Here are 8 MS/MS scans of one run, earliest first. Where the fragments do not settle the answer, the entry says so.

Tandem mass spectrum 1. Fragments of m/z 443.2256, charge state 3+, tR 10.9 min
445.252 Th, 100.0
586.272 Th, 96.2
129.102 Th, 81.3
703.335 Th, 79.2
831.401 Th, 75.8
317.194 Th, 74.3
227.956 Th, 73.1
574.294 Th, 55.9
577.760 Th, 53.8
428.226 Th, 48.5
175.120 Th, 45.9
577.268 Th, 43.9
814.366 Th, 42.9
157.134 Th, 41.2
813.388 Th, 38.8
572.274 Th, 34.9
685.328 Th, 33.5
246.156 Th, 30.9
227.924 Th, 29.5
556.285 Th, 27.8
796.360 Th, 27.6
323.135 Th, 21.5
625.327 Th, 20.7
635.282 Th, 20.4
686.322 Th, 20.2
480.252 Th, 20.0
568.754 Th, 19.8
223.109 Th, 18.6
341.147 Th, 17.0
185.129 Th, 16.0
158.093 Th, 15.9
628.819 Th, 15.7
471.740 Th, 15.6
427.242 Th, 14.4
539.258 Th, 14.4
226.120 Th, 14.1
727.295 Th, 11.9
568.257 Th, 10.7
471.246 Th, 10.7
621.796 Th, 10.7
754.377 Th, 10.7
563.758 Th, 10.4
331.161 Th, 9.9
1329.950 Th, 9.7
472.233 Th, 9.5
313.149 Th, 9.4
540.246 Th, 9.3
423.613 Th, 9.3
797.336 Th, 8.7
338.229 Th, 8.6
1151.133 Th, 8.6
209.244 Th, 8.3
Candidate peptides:
1. ALS[Dehydrated]DKQEEQAAR 50%
2. ALSD[Dehydrated]KQEEQAAR 40%
These differ only in where the modification sits.
Ions assigned, assuming the first:
a2: 157.134
y1-NH3: 158.093
y1: 175.120
b2: 185.129
y2: 246.156
int(S[Dehydrated]DK): 313.149
y3: 317.194
y4-H2O: 427.242
y4-NH3: 428.226
y4: 445.252
y8-H2O²⁺: 471.246
y8-NH3²⁺: 471.740
y8²⁺: 480.252
y5-H2O: 556.285
y10-NH3²⁺: 563.758
b11-NH3²⁺: 568.754
y10²⁺: 572.274
y5: 574.294
b11²⁺: 577.268
b6: 625.327
y11²⁺: 628.819
y6-H2O: 685.328
y6-NH3: 686.322
y6: 703.335
b7: 754.377
y7-H2O: 813.388
y7-NH3: 814.366
y7: 831.401

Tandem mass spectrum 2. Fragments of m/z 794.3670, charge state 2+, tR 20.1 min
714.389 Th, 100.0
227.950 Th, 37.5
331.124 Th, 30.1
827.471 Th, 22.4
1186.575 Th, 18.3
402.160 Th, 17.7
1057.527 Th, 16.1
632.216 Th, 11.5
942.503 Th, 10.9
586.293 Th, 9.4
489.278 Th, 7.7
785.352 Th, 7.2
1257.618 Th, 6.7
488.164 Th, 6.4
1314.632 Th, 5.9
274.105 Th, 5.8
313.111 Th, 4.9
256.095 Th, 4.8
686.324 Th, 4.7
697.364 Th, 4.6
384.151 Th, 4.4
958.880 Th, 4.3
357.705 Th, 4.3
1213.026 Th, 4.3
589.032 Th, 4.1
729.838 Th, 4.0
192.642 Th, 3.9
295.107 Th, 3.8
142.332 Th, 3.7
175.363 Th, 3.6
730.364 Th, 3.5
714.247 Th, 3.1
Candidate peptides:
1. ANSEEDDHSR[Deamidated]VLSK 30%
Ions assigned:
b3-NH3: 256.095
int(NSE-H2O): 313.111
int(NSE): 331.124
b4-H2O: 384.151
b4: 402.160
parent-H2O²⁺: 785.352
y7: 827.471
y8: 942.503
y9: 1057.527
y10: 1186.575

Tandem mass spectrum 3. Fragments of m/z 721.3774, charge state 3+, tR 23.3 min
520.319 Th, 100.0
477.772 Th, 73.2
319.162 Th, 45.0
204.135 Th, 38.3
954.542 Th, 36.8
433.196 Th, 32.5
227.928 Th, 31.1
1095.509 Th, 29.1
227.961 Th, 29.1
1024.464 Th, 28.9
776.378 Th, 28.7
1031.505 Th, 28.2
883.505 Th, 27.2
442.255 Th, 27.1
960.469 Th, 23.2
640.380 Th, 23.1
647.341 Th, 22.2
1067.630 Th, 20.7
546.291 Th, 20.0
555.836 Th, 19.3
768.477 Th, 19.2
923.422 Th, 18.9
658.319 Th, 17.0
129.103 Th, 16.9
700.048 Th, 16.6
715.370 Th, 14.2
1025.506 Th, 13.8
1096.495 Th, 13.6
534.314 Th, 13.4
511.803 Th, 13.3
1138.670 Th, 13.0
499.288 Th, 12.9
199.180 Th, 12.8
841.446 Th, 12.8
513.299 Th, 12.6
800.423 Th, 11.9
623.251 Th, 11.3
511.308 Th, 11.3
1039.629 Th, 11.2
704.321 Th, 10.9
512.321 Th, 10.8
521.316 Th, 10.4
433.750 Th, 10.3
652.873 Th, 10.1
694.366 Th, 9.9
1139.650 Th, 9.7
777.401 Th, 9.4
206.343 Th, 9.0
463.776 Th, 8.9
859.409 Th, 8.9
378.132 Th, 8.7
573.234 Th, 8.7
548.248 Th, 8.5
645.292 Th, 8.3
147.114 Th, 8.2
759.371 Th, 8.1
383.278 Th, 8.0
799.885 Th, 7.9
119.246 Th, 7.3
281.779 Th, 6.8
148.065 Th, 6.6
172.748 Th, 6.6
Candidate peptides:
1. IIREQKDAIATM[Oxidation]ETINN[Deamidated]GK 98%
Ions assigned:
y1-H2O: 129.103
y1: 147.114
a2: 199.180
y2: 204.135
y3: 319.162
int(TM[Oxidation]E): 378.132
b3: 383.278
b7²⁺: 442.255
b8²⁺: 477.772
b4: 512.321
b9²⁺: 534.314
y5: 546.291
y10²⁺: 548.248
b5: 640.380
y6: 647.341
parent-CH4SO³⁺: 700.048
parent-H2O³⁺: 715.370
b6: 768.477
y7: 776.378
b7: 883.505
y8: 923.422
b8: 954.542
y9-CH4SO: 960.469
y9: 1024.464
y10-CH4SO: 1031.505
a9: 1039.629
b9: 1067.630
y10: 1095.509
b10: 1138.670

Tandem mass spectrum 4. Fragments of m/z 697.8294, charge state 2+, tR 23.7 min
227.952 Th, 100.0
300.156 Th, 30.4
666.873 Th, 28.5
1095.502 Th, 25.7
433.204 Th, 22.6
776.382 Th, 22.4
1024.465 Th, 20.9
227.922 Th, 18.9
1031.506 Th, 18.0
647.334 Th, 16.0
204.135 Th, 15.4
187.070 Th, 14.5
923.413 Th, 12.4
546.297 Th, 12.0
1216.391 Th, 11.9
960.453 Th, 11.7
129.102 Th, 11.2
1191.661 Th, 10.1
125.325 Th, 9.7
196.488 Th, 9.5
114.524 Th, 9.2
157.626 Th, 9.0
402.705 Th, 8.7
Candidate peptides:
1. DAIATM[Oxidation]ETINN[Deamidated]GK 95%
Ions assigned:
y1-H2O: 129.102
b2: 187.070
y2: 204.135
b3: 300.156
y4: 433.204
y5: 546.297
y6: 647.334
y7: 776.382
y8: 923.413
y9: 1024.465
y10-CH4SO: 1031.506
y10: 1095.502

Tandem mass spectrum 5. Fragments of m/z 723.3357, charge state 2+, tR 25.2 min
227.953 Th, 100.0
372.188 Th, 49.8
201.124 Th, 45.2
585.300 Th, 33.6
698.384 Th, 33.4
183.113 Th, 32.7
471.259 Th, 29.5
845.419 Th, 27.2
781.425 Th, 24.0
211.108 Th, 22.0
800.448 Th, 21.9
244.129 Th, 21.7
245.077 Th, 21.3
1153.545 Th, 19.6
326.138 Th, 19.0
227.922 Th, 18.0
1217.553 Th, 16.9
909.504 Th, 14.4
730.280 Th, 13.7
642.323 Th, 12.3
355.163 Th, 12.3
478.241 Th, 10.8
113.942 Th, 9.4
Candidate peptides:
1. EVDEQM[Oxidation]LNVQN[Ammonia-loss]K 65%
2. EVDEQM[Oxidation]LNVQ[Ammonia-loss]NK 5%
These differ only in where the modification sits.
Ions assigned, assuming the first:
a2: 201.124
b2-H2O: 211.108
y2: 244.129
int(DE): 245.077
b3-H2O: 326.138
y3-NH3: 355.163
y3: 372.188
y4: 471.259
y5: 585.300
y6: 698.384
y7-CH4SO: 781.425
y7: 845.419
y10-CH4SO: 1153.545
y10: 1217.553

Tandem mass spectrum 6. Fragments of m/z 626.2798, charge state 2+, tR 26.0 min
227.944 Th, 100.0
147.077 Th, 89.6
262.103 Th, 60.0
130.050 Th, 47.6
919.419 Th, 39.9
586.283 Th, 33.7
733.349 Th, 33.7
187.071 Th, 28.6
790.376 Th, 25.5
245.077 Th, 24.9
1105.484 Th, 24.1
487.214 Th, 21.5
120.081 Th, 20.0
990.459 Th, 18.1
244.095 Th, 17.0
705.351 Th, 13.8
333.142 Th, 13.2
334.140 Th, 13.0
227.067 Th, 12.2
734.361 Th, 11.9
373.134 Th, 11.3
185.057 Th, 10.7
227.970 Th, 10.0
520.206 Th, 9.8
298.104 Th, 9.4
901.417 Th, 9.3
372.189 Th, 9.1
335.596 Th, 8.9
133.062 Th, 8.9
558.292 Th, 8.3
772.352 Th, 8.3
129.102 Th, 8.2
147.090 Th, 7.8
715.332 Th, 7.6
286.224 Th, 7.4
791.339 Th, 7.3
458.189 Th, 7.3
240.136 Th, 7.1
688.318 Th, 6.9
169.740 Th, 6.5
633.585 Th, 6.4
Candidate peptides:
1. KQN[Deamidated]DVFGEADQ 80%
2. KQ[Deamidated]NDVFGEADQ 20%
These differ only in where the modification sits.
Ions assigned, assuming the first:
imm F: 120.081
y1-NH3: 130.050
y1: 147.077
int(GE): 187.071
b2-NH3: 240.136
y2-H2O: 244.095
y2-NH3: 245.077
y2: 262.103
y3: 333.142
int(FGE): 334.140
b3: 372.189
int(GEAD): 373.134
int(QN[Deamidated]DV): 458.189
b4: 487.214
a5: 558.292
b5: 586.283
b6: 733.349
b7: 790.376
b8-H2O: 901.417
b8: 919.419
b9: 990.459
b10: 1105.484

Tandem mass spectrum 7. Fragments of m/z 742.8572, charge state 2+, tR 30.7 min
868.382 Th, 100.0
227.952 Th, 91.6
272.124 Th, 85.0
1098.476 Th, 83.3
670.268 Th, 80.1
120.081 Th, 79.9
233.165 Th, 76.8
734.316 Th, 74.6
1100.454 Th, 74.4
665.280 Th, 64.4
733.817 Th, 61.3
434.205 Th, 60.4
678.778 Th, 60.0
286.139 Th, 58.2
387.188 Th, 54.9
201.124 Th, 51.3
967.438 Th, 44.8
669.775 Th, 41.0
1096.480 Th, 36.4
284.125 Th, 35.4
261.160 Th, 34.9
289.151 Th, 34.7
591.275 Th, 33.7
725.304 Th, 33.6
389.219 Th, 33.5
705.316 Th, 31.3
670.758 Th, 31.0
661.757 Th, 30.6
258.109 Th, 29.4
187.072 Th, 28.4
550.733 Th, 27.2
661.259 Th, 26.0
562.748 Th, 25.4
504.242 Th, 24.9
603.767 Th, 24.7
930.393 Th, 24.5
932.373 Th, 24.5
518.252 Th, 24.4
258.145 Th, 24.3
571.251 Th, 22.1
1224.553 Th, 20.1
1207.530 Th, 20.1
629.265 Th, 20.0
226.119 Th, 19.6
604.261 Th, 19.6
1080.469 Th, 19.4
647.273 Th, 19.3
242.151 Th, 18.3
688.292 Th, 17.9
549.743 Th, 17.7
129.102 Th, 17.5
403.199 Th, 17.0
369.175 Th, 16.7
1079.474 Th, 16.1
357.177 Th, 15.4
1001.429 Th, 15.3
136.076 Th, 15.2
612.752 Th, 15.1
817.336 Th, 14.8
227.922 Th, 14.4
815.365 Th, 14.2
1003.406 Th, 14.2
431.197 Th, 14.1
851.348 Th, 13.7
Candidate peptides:
1. FLQEVYNSNNQ[Deamidated]K 55%
2. FLQEVYNSNN[Deamidated]QK 25%
3. FLQEVYNSN[Deamidated]NQK 15%
These differ only in where the modification sits.
Ions assigned, assuming the first:
imm F: 120.081
y1-H2O: 129.102
imm Y: 136.076
a2: 233.165
y2-H2O: 258.145
b2: 261.160
int(QEV): 357.177
b3: 389.219
y4: 504.242
y5: 591.275
y10-H2O²⁺: 603.767
y10-NH3²⁺: 604.261
y6-NH3: 688.292
y6: 705.316
y7-NH3: 851.348
y7: 868.382
y8: 967.438
y9-NH3: 1079.474
y9-NH3+i: 1080.469
y9: 1096.480
y10-NH3: 1207.530
y10: 1224.553

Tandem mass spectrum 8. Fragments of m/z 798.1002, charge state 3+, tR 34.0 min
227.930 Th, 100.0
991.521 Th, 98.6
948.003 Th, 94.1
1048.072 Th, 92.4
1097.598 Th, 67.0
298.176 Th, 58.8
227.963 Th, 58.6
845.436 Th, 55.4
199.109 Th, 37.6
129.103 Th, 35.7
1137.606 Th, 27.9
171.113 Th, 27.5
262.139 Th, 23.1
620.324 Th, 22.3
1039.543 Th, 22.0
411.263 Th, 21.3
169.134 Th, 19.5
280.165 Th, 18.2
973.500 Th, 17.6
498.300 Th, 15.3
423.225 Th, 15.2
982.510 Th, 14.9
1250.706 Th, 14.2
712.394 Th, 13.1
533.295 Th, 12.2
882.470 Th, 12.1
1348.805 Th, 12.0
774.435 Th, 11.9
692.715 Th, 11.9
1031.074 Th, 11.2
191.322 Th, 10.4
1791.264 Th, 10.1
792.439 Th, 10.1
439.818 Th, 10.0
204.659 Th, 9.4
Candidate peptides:
1. TPVLSPQRPLTTQQPQSGTLKD 90%
Ions assigned:
a2: 171.113
b2: 199.109
y2: 262.139
b3-H2O: 280.165
b3: 298.176
b4: 411.263
y8²⁺: 423.225
b5: 498.300
y5: 533.295
y6: 620.324
b14²⁺: 774.435
parent-NH3³⁺: 792.439
y8: 845.436
y17²⁺: 948.003
y9: 973.500
y18-H2O²⁺: 982.510
y18²⁺: 991.521
y19-NH3²⁺: 1039.543
y19²⁺: 1048.072
y20²⁺: 1097.598
y21-NH3²⁺: 1137.606

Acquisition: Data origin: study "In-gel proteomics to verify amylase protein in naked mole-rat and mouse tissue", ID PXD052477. The study covers Mus musculus and Heterocephalus glaber. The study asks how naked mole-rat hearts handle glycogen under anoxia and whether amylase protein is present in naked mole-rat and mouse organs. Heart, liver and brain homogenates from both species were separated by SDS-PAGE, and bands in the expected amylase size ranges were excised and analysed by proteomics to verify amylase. Recorded for this sample: extract: in-gel tryptic digest. The protein sample was treated with trypsin for digestion. The measurements used Orbitrap Exploris 480 as the mass spectrometer and HCD for fragmentation.